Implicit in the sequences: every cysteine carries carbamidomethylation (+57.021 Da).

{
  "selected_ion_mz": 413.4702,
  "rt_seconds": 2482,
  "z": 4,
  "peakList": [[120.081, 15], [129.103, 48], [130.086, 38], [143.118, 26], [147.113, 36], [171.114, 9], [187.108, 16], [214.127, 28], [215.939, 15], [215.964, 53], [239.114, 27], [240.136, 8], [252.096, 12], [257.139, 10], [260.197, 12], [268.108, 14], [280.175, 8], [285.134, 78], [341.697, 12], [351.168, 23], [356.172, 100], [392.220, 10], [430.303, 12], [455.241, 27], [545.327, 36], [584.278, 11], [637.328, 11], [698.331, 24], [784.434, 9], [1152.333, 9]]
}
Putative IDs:
#1 FHAVENAVTHN(deam)GLLK (prob. 98%)
Chemical formula: C74H115N21O22
Precursor error: -0.5 ppm
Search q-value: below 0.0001
Organism: Streptococcus mutans
Observed mass: 1649.852 Da
Stretches of unproven order: F1-H2, A7-V8, G12-L13
Ions assigned: 120.08 [immonium F]; 129.10 [y1-18]; 130.09 [y1-17]; 143.12 [int AV-28]; 147.11 [y1]; 171.11 [int AV]; 239.11 [int TH]; 257.14 [a2]; 260.20 [y2]; 285.13 [b2]; 341.70 [y6^2]; 356.17 [b3]; 392.22 [y7^2]; 430.30 [y4]; 455.24 [b4]; 545.33 [y5]; 584.28 [b5]; 698.33 [b6]

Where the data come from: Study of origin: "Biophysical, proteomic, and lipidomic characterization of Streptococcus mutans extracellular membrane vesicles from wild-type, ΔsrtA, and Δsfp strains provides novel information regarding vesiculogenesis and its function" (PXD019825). Taxon: Streptococcus mutans serotype C. The sample: material: cytoplasmic membrane; medium: Terleckyj defined medium; genotype: sfp deletion. Cleavage enzyme: trypsin. Spectra were acquired on Q Exactive HF.